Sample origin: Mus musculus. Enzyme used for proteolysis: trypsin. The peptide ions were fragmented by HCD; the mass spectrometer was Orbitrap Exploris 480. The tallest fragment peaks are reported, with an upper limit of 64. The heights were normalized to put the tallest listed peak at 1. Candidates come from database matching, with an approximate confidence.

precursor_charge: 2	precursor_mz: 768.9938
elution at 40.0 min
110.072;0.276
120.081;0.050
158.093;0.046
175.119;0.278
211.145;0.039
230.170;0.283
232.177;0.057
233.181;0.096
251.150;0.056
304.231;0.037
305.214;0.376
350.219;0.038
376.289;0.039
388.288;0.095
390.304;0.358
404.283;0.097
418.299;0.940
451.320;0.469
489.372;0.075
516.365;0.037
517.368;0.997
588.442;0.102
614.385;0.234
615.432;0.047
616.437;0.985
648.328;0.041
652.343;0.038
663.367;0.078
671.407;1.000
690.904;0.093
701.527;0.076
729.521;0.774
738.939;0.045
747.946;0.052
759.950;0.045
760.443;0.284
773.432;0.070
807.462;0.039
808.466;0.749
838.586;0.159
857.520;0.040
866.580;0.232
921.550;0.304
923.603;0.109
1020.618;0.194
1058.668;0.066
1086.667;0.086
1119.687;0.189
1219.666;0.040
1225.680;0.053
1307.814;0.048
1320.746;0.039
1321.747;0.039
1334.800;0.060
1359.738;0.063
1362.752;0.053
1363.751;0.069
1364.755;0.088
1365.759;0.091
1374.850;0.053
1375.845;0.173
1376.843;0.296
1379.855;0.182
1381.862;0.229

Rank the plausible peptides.
(+304.21)-IVVLHGYK(+304.21)
Chance of being right: 99%

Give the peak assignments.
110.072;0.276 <immonium H>
120.081;0.050 <unassigned>
158.093;0.046 <unassigned>
175.119;0.278 <unassigned>
211.145;0.039 <unassigned>
230.170;0.283 <unassigned>
232.177;0.057 <unassigned>
233.181;0.096 <unassigned>
251.150;0.056 <LH internal>
304.231;0.037 <unassigned>
305.214;0.376 <intact tag>
350.219;0.038 <VLH internal>
376.289;0.039 <unassigned>
388.288;0.095 <unassigned>
390.304;0.358 <a1>
404.283;0.097 <unassigned>
418.299;0.940 <b1>
451.320;0.469 <y1>
489.372;0.075 <a2>
516.365;0.037 <unassigned>
517.368;0.997 <b2>
588.442;0.102 <a3>
614.385;0.234 <y2>
615.432;0.047 <unassigned>
616.437;0.985 <b3>
648.328;0.041 <unassigned>
652.343;0.038 <unassigned>
663.367;0.078 <unassigned>
671.407;1.000 <y3>
690.904;0.093 <unassigned>
701.527;0.076 <a4>
729.521;0.774 <b4>
738.939;0.045 <unassigned>
747.946;0.052 <unassigned>
759.950;0.045 <unassigned>
760.443;0.284 <unassigned>
773.432;0.070 <unassigned>
807.462;0.039 <unassigned>
808.466;0.749 <y4>
838.586;0.159 <a5>
857.520;0.040 <unassigned>
866.580;0.232 <b5>
921.550;0.304 <y5>
923.603;0.109 <b6>
1020.618;0.194 <y6>
1058.668;0.066 <a7>
1086.667;0.086 <b7>
1119.687;0.189 <y7>
1219.666;0.040 <unassigned>
1225.680;0.053 <unassigned>
1307.814;0.048 <unassigned>
1320.746;0.039 <unassigned>
1321.747;0.039 <unassigned>
1334.800;0.060 <unassigned>
1359.738;0.063 <unassigned>
1362.752;0.053 <unassigned>
1363.751;0.069 <unassigned>
1364.755;0.088 <unassigned>
1365.759;0.091 <unassigned>
1374.850;0.053 <unassigned>
1375.845;0.173 <unassigned>
1376.843;0.296 <unassigned>
1379.855;0.182 <unassigned>
1381.862;0.229 <unassigned>

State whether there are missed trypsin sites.
No site was missed.

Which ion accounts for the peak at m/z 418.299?
m/z 418.299 = b1; the first residue (I), charge 1+.